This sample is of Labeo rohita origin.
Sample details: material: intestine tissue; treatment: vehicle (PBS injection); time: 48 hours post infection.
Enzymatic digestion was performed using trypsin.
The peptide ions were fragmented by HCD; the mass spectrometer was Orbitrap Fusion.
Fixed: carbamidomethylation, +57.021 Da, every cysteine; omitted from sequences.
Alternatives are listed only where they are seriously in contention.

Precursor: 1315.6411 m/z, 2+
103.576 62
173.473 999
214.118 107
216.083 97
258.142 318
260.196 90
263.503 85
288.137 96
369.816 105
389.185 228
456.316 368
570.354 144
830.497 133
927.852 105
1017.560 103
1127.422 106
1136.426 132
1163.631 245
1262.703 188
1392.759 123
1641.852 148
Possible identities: {"TVGMVAGDEESYEVFADLFNPVIK": "90%"}
Calculated mass: 2629.2622 Da | Precursor mass error: +2.1 ppm | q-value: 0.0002 | Neutral mass: 2629.268 Da
Assignments: 258.142 [b3], 260.196 [y2], 288.137 [VGM internal], 389.185 [b4], 456.316 [y4], 570.354 [y5], 830.497 [y7], 1163.631 [y10], 1262.703 [y11], 1641.852 [y14]